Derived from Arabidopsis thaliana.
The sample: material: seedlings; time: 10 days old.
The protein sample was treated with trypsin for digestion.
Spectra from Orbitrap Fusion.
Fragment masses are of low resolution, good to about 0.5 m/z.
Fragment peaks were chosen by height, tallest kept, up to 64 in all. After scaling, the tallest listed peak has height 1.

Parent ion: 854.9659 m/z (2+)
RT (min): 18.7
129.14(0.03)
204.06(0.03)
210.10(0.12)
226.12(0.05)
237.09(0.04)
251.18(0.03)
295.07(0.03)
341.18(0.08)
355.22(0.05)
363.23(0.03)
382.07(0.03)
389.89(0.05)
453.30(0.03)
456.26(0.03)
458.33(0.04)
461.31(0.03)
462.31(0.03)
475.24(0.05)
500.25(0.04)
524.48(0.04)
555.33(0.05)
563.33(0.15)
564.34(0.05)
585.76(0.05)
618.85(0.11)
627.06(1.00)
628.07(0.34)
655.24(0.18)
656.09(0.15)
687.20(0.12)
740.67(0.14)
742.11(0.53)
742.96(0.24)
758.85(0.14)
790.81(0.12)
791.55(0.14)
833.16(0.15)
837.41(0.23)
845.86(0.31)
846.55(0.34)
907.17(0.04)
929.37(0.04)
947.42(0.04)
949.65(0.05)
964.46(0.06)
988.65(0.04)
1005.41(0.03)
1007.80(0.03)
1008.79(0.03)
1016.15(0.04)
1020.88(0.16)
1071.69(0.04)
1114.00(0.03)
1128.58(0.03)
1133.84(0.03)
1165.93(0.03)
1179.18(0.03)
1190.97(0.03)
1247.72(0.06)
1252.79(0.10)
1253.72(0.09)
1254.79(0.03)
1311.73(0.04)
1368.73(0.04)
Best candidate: KPHVNIGTIGHVDHGK
Probability correct: 99%
Formula: C75H121N25O21; Bond coverage: 8 of 15; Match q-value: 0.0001; Order not shown by the fragments: N5-H11, G15-K16
Fragment matches: 742.11 y14^2; 845.86 p-H2O^2; 790.81 y15^2; 341.18 y3; 1247.72 y12; 555.33 y5; 226.12 b2; 1368.73 b13; 462.31 b4; 129.14 y1-H2O; 204.06 y2; 456.26 y4; 363.23 b3